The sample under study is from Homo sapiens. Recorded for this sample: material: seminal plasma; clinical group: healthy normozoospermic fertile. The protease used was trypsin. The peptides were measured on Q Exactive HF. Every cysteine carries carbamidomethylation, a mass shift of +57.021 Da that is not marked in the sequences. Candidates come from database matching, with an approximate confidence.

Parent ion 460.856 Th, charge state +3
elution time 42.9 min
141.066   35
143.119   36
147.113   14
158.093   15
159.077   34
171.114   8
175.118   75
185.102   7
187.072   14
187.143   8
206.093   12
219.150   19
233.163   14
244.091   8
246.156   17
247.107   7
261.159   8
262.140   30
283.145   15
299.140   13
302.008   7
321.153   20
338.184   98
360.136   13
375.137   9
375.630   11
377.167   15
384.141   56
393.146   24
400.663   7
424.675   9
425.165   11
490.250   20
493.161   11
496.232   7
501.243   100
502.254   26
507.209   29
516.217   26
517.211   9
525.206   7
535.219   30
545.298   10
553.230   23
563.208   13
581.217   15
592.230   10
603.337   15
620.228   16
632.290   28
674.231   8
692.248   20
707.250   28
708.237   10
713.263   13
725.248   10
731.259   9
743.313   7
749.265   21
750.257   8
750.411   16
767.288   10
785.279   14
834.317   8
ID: GEYFVEMYYR, carrying an aluminium ion in place of three protons (+23.958 Da) at an undetermined site, probability 0.90
From protein: Prostatic acid phosphatase (ACP3, P15309); Location: 323-332; Organism: Homo sapiens
Marked peaks:
158.093 y1-NH3
159.077 a2
175.118 y1
187.072 b2
321.153 y2-NH3
338.184 y2
384.141 y5-H2O^2
393.146 y5^2
501.243 y3
507.209 y7-H2O^2
516.217 y7^2
563.208 int YFVE(+23.96)
632.290 y4
731.259 b6-H2O
749.265 b6
767.288 y5-H2O
785.279 y5